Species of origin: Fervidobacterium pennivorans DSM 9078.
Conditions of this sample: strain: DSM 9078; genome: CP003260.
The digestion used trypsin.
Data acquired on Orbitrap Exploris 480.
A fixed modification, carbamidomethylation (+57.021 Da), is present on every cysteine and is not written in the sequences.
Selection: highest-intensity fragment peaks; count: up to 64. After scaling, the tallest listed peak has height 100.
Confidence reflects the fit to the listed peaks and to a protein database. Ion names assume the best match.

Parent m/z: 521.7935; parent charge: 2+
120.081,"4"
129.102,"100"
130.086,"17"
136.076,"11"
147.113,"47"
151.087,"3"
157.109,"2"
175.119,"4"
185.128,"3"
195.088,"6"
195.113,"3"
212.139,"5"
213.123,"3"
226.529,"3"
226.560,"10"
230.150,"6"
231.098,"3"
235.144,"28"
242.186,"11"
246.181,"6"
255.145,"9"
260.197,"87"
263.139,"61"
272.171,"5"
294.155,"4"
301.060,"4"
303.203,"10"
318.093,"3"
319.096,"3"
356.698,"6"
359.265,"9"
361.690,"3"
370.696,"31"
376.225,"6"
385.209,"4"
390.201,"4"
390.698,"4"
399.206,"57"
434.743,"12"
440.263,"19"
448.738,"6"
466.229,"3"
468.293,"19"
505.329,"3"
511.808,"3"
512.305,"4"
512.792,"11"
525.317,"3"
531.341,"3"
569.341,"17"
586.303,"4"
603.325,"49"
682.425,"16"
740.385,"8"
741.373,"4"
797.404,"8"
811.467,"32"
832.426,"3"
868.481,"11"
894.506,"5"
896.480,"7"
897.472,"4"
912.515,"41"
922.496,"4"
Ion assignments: y(1)-H2O at 129.10, b(7)++ at 399.21, b(5) at 603.33, y(1) at 147.11, b(6)++ at 370.70, y(4) at 440.26, y(1)-NH3 at 130.09, p-H2O++ at 512.79, a(8) at 868.48, y(3) at 303.20, b(6) at 740.39, b(7) at 797.40, b(8) at 896.48, y(2) at 246.18, b(8)++ at 448.74, b(5)-NH3 at 586.30, b(7)-H2O++ at 390.20, F immonium at 120.08, internal HGV at 294.16, b(6)-H2O++ at 361.69
Assignment: RLAFDHGVK
Confidence: high, 99%
PTMs: none; Error: +0.5 ppm; Matched intensity: 46%; Cleavages seen: 4 of 8; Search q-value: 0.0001; Species: Fervidobacterium pennivorans; Measured neutral mass: 1041.572 Da; Order not shown by the fragments: R1-D5